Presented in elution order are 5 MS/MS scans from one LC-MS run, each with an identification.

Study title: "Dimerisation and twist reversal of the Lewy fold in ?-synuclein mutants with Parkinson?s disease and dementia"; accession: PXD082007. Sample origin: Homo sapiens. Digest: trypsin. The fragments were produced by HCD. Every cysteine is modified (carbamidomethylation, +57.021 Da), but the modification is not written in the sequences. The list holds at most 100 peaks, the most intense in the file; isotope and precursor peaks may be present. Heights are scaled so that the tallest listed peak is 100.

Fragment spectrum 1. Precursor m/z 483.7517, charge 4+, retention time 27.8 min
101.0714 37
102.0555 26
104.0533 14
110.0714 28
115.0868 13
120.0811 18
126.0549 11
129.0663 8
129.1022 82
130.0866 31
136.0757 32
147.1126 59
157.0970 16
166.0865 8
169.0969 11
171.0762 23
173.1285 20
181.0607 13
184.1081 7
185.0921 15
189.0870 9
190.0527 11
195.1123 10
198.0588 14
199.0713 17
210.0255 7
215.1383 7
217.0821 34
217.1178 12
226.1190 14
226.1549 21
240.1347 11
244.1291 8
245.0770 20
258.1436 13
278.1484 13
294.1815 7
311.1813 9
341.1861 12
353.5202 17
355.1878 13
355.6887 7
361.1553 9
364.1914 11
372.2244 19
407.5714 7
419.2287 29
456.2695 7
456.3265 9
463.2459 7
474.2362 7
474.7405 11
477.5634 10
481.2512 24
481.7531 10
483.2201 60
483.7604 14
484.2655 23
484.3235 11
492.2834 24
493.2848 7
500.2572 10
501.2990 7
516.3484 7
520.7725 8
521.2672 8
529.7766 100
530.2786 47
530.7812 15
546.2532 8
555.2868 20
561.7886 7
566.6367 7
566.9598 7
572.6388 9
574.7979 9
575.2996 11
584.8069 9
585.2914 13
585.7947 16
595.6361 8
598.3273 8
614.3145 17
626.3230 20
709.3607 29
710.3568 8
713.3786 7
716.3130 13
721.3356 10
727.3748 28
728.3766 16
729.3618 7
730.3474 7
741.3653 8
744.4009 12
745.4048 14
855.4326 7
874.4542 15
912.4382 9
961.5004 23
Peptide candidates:
1. ESSLRATQPSENDKLQK selected as M+1: probable
Calculated monoisotopic mass: 1929.9756 Da
Peak assignments: [(101.0714, "imm(Q)"), (102.0555, "a1"), (129.1022, "y1-H2O"), (130.0866, "y1-NH3"), (147.1126, "y1"), (189.0870, "a2"), (199.0713, "b2-H2O"), (217.0821, "b2"), (258.1436, "y2-NH3"), (278.1484, "b5-H2O 2+"), (353.5202, "y9 3+"), (364.1914, "b7-H2O 2+"), (481.2512, "y8 2+"), (481.7531, "y8 2+ 13C"), (516.3484, "y4"), (520.7725, "y9-H2O 2+"), (521.2672, "y9-NH3 2+"), (529.7766, "y9 2+"), (530.2786, "y9 2+ 13C"), (530.7812, "y9 2+ 13C2"), (555.2868, "b5-H2O"), (584.8069, "y10-H2O 2+"), (585.2914, "y10-NH3 2+"), (585.7947, "y10-NH3 2+ 13C"), (595.6361, "b16 3+"), (626.3230, "b6-H2O"), (727.3748, "b7-H2O"), (728.3766, "b7-H2O 13C"), (855.4326, "b8-H2O"), (874.4542, "y7"), (961.5004, "y8")]

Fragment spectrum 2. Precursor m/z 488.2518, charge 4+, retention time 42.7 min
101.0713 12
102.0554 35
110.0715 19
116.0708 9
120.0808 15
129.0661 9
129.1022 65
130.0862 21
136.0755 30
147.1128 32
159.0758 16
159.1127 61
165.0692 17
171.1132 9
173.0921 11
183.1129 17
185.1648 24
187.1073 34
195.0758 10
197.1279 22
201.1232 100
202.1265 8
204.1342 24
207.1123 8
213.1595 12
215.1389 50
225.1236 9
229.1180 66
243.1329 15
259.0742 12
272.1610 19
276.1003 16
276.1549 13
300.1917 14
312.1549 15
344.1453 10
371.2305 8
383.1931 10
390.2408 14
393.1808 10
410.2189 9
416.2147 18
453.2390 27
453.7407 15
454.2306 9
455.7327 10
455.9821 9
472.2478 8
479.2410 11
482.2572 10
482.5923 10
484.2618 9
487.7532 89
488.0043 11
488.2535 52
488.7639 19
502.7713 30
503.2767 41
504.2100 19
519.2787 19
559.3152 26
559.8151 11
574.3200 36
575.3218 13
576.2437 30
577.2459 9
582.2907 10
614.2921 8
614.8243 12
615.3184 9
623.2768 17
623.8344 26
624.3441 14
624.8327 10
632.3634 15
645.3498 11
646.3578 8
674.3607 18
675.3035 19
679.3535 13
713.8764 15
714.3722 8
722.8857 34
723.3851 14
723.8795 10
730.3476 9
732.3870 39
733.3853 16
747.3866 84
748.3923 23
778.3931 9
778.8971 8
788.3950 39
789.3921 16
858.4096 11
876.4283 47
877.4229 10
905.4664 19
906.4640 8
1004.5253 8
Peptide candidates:
1. VEM[+15.9949]QPTELVSKEREEK selected as M+2: probable
Calculated monoisotopic mass: 1946.9619 Da
Peak assignments: [(101.0713, "imm(Q)"), (102.0554, "imm(E)"), (129.1022, "y1-H2O"), (130.0862, "y1-NH3"), (147.1128, "y1"), (201.1232, "a2"), (202.1265, "a2 13C"), (229.1180, "b2"), (276.1549, "y2"), (300.1917, "int(LVS)"), (312.1549, "b3-CH4SO"), (453.2390, "y7 2+"), (453.7407, "y7 2+ 13C"), (482.2572, "y12 3+"), (482.5923, "y12 3+ 13C"), (502.7713, "y8 2+"), (503.2767, "y8 2+ 13C"), (504.2100, "b4"), (559.3152, "y9 2+"), (559.8151, "y9 2+ 13C"), (614.8243, "y10-H2O 2+"), (615.3184, "y10-NH3 2+"), (623.8344, "y10 2+"), (674.3607, "y11 2+"), (713.8764, "y12-H2O 2+"), (714.3722, "y12-H2O 2+ 13C"), (722.8857, "y12 2+"), (723.3851, "y12 2+ 13C"), (778.3931, "y13-NH3 2+"), (778.8971, "y13-NH3 2+ 13C"), (905.4664, "y7"), (906.4640, "y7 13C"), (1004.5253, "y8")]

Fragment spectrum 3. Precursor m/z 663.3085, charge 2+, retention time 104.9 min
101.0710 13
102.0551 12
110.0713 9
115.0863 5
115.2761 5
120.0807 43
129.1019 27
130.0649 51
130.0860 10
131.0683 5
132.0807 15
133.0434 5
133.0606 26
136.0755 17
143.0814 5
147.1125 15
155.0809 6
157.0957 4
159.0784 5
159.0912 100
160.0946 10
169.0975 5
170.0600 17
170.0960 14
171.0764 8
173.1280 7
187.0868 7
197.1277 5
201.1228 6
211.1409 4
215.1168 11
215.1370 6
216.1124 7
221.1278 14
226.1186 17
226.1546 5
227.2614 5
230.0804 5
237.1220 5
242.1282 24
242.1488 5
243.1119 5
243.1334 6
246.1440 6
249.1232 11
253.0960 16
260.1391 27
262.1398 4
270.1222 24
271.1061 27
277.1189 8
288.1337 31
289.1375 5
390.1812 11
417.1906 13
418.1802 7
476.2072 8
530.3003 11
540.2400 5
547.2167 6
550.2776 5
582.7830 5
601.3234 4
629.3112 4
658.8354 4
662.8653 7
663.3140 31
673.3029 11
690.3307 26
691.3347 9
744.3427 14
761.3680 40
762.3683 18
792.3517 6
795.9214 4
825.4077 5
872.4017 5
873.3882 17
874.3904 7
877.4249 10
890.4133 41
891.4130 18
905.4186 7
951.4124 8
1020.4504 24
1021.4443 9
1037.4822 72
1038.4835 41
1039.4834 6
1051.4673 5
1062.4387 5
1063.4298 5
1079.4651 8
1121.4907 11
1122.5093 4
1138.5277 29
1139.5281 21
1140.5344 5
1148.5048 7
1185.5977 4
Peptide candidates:
1. WTFEACRQIN selected as M+1: confident
Calculated monoisotopic mass: 1323.6030 Da
Peak assignments: [(101.0710, "imm(Q)"), (102.0551, "imm(E)"), (120.0807, "imm(F)"), (133.0434, "imm(C(cam))"), (133.0606, "y1"), (159.0912, "imm(W)"), (160.0946, "imm(W) 13C"), (221.1278, "int(TF-CO)"), (242.1488, "int(QI)"), (246.1440, "y2"), (249.1232, "int(TF)"), (260.1391, "a2"), (270.1222, "b2-H2O"), (277.1189, "int(FE)"), (288.1337, "b2"), (289.1375, "b2 13C"), (417.1906, "b3-H2O"), (476.2072, "b7 2+"), (530.3003, "y4"), (540.2400, "b8 2+"), (673.3029, "y5-NH3"), (690.3307, "y5"), (691.3347, "y5 13C"), (744.3427, "y6-NH3"), (761.3680, "y6"), (762.3683, "y6 13C"), (872.4017, "y7-H2O"), (873.3882, "y7-NH3"), (874.3904, "y7-NH3 13C"), (890.4133, "y7"), (891.4130, "y7 13C"), (951.4124, "b7"), (1020.4504, "y8-NH3"), (1037.4822, "y8"), (1038.4835, "y8 13C"), (1039.4834, "y8 13C2"), (1062.4387, "b8-NH3"), (1079.4651, "b8"), (1121.4907, "y9-NH3"), (1138.5277, "y9"), (1139.5281, "y9 13C"), (1140.5344, "y9 13C2")]

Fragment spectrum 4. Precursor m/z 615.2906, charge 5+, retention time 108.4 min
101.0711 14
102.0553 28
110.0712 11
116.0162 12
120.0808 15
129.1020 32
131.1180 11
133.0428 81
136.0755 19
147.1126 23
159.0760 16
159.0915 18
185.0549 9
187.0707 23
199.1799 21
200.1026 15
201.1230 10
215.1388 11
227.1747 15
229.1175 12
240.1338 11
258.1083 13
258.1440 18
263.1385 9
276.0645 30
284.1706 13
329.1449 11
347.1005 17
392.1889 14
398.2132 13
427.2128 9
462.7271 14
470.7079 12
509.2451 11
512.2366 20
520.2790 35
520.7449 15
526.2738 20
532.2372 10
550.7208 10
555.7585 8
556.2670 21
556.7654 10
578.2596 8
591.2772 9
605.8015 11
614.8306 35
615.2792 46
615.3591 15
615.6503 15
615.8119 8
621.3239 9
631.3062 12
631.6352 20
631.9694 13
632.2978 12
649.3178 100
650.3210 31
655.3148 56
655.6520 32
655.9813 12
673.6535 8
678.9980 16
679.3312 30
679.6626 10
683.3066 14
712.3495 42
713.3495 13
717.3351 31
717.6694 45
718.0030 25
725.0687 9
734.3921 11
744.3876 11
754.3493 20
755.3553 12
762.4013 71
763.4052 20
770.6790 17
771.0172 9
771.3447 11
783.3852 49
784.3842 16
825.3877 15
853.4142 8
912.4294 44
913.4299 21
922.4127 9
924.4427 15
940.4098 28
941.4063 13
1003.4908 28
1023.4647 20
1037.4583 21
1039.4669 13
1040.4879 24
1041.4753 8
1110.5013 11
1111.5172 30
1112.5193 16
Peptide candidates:
1. KEYVELCDAAGRPDQEVAQEAWQNHK selected as M+1: confident
Calculated monoisotopic mass: 3070.4203 Da
Peak assignments: [(101.0711, "imm(Q)"), (102.0553, "imm(E)"), (110.0712, "imm(H)"), (129.1020, "y1-H2O"), (133.0428, "imm(C(cam))"), (136.0755, "imm(Y)"), (147.1126, "y1"), (159.0760, "int(DA-CO)"), (159.0915, "imm(W)"), (187.0707, "int(DA)"), (200.1026, "int(AQ)"), (201.1230, "int(VE-CO)"), (229.1175, "int(VE)"), (240.1338, "b2-H2O"), (258.1083, "int(QE)"), (258.1440, "b2"), (263.1385, "int(YV)"), (276.0645, "int(CD)"), (284.1706, "y2"), (329.1449, "int(AQE)"), (347.1005, "int(CDA)"), (398.2132, "y3"), (509.2451, "y4-NH3"), (512.2366, "y8-NH3 2+"), (520.2790, "b4"), (520.7449, "y8 2+"), (526.2738, "y4"), (556.2670, "y9 2+"), (556.7654, "y9 2+ 13C"), (605.8015, "y10 2+"), (621.3239, "a5"), (631.3062, "b5-H2O"), (631.6352, "y16 3+"), (631.9694, "y16 3+ 13C"), (632.2978, "y16 3+ 13C2"), (649.3178, "b5"), (650.3210, "b5 13C"), (655.3148, "y17 3+"), (655.6520, "y17 3+ 13C"), (655.9813, "y17 3+ 13C2"), (678.9980, "y18 3+"), (679.3312, "y18 3+ 13C"), (679.6626, "y18 3+ 13C2"), (712.3495, "y5"), (713.3495, "y5 13C"), (717.3351, "y19 3+"), (717.6694, "y19 3+ 13C"), (718.0030, "y19 3+ 13C2"), (744.3876, "b6-H2O"), (762.4013, "b6"), (763.4052, "b6 13C"), (770.6790, "y20 3+"), (771.0172, "y20 3+ 13C"), (771.3447, "y20 3+ 13C2"), (783.3852, "y6"), (784.3842, "y6 13C"), (912.4294, "y7"), (913.4299, "y7 13C"), (922.4127, "b16-H2O 2+"), (1023.4647, "y8-NH3"), (1037.4583, "b8"), (1040.4879, "y8"), (1111.5172, "y9"), (1112.5193, "y9 13C")]

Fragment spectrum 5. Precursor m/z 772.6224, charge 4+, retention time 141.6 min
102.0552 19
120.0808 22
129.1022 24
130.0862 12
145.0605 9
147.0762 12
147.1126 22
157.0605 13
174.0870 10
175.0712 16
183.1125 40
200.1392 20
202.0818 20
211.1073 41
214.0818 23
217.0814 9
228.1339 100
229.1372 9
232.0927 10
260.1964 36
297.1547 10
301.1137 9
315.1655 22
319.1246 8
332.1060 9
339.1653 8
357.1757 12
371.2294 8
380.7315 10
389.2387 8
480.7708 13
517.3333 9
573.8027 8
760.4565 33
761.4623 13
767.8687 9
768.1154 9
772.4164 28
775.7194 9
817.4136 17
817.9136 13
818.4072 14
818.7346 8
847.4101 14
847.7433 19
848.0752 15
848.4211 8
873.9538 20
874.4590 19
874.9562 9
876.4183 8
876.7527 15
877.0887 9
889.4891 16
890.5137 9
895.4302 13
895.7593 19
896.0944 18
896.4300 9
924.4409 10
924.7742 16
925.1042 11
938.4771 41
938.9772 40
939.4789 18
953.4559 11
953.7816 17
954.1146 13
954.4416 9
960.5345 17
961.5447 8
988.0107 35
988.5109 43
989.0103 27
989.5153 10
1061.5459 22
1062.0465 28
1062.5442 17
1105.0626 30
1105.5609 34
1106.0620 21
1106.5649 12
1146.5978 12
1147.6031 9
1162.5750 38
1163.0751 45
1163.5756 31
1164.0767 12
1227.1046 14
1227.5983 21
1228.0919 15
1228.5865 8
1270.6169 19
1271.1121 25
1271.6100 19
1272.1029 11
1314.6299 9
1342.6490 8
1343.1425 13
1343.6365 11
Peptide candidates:
1. LNSSGSSEDSFVEIRMAEGEAEGSVKEIK selected as M+2: confident
Calculated monoisotopic mass: 3084.4557 Da
Peak assignments: [(102.0552, "imm(E)"), (120.0808, "imm(F)"), (129.1022, "y1-H2O"), (130.0862, "y1-NH3"), (145.0605, "int(SG)"), (147.0762, "int(SS-CO)"), (147.1126, "y1"), (157.0605, "int(SS-H2O)"), (174.0870, "int(NS-CO)"), (175.0712, "int(SS)"), (200.1392, "a2"), (202.0818, "int(NS)"), (211.1073, "b2-NH3"), (214.0818, "int(SSG-H2O)"), (217.0814, "int(SE)"), (228.1339, "b2"), (229.1372, "b2 13C"), (232.0927, "int(SSG)"), (260.1964, "y2"), (297.1547, "b3-H2O"), (315.1655, "b3"), (319.1246, "int(SSGS)"), (332.1060, "int(SED)"), (371.2294, "y3-H2O"), (380.7315, "y7 2+"), (389.2387, "y3"), (480.7708, "y9 2+"), (517.3333, "y4"), (573.8027, "y11 2+"), (760.4565, "y7"), (761.4623, "y7 13C"), (767.8687, "precursor-NH3 4+"), (768.1154, "precursor-NH3 4+ 13C"), (817.4136, "y15 2+"), (817.9136, "y15 2+ 13C"), (847.4101, "y23 3+"), (847.7433, "y23 3+ 13C"), (848.0752, "y23 3+ 13C2"), (873.9538, "y16 2+"), (874.4590, "y16 2+ 13C"), (874.9562, "y16 2+ 13C2"), (876.4183, "y24 3+"), (876.7527, "y24 3+ 13C"), (877.0887, "y24 3+ 13C2"), (895.4302, "y25 3+"), (895.7593, "y25 3+ 13C"), (896.0944, "y25 3+ 13C2"), (896.4300, "y25 3+ 13C3"), (924.4409, "y26 3+"), (924.7742, "y26 3+ 13C"), (925.1042, "y26 3+ 13C2"), (938.4771, "y17 2+"), (938.9772, "y17 2+ 13C"), (939.4789, "y17 2+ 13C2"), (953.4559, "y27 3+"), (960.5345, "y9"), (961.5447, "y9 13C"), (988.0107, "y18 2+"), (988.5109, "y18 2+ 13C"), (989.0103, "y18 2+ 13C2"), (989.5153, "y18 2+ 13C3"), (1061.5459, "y19 2+"), (1062.0465, "y19 2+ 13C"), (1062.5442, "y19 2+ 13C2"), (1105.0626, "y20 2+"), (1105.5609, "y20 2+ 13C"), (1106.0620, "y20 2+ 13C2"), (1106.5649, "y20 2+ 13C3"), (1146.5978, "y11"), (1147.6031, "y11 13C"), (1162.5750, "y21 2+"), (1163.0751, "y21 2+ 13C"), (1163.5756, "y21 2+ 13C2"), (1164.0767, "y21 2+ 13C3"), (1227.1046, "y22 2+"), (1227.5983, "y22 2+ 13C"), (1228.0919, "y22 2+ 13C2"), (1228.5865, "y22 2+ 13C3"), (1270.6169, "y23 2+"), (1271.1121, "y23 2+ 13C"), (1271.6100, "y23 2+ 13C2"), (1272.1029, "y23 2+ 13C3"), (1342.6490, "y25 2+"), (1343.1425, "y25 2+ 13C"), (1343.6365, "y25 2+ 13C2")]